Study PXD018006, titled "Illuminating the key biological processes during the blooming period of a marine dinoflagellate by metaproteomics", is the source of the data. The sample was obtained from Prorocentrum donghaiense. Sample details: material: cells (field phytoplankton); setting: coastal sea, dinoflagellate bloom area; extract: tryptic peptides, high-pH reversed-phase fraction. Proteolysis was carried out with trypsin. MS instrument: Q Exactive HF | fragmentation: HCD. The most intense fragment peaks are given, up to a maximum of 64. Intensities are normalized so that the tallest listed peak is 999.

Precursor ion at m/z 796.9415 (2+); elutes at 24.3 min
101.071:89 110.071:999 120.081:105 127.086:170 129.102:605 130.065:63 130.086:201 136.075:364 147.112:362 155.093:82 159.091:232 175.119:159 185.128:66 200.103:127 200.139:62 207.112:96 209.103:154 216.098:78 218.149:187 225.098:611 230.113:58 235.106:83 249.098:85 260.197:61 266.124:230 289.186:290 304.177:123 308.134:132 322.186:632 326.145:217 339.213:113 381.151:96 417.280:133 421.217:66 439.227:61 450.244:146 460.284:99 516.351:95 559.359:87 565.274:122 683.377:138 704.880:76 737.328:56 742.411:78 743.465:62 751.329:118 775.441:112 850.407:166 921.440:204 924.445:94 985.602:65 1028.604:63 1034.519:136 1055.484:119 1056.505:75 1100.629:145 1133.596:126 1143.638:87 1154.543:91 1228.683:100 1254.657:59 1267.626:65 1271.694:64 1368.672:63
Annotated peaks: {"imm. Q": 101.071, "imm. H": 110.071, "y_1-H2O": 129.102, "y_1-NH3": 130.086, "y_1": 147.112, "b_2": 185.128, "y_2-H2O": 200.139, "AH internal": 209.103, "y_2": 218.149, "HQ internal": 266.124, "y_3": 289.186, "b_3-H2O": 304.177, "b_3": 322.186, "HQD internal": 381.151, "b_4": 450.244, "y_4": 460.284, "y_5": 559.359, "b_5": 565.274, "y_13++": 704.880, "y_7": 743.465, "b_7": 751.329, "b_8": 850.407, "b_9": 921.440, "y_10": 1028.604, "b_10": 1034.519, "b_11": 1133.596, "y_11": 1143.638, "y_12-NH3": 1254.657, "y_12": 1271.694}
Peptide: LAHQDGEVAIVK[Carbamyl]AAK
Confidence: high
Other candidates: n/a
Mods: carbamylation on K12
Elemental formula: C69H117N21O22
Calculated monoisotopic mass: 1591.8682 Da
Error: +0.2 ppm
Cleavages seen: 12 of 14
Observed mass: 1591.868 Da